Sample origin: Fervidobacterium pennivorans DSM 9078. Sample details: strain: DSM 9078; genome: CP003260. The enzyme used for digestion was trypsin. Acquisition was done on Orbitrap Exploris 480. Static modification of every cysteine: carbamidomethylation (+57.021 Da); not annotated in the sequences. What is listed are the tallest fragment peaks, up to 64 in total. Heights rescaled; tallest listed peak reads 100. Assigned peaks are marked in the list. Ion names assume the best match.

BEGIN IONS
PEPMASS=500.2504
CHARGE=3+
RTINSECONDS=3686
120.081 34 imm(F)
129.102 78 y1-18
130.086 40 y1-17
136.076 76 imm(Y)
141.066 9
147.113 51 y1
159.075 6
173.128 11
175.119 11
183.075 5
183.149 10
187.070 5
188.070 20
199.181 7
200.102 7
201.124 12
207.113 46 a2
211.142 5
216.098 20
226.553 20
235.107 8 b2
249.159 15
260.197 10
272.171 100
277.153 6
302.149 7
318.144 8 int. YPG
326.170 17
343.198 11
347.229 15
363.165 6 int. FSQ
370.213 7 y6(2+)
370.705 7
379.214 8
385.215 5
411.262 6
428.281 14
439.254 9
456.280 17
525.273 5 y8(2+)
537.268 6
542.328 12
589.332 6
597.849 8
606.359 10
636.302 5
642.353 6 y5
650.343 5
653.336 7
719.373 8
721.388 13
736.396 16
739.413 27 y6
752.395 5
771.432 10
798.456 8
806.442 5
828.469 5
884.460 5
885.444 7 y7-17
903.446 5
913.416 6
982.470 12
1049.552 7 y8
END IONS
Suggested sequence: SFSQFYPGYFKK
Assignment confidence: 90%
Other candidates: none close
PTMs: none
Molecular formula: C75H99N15O18
Theoretical neutral mass: 1497.7293 Da
Mass error: +0.1 ppm
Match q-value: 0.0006
Observed mass: 1497.729 Da
Residues the ladder does not order: S1-F2, S3-Q4, F5-Y6, G8-K11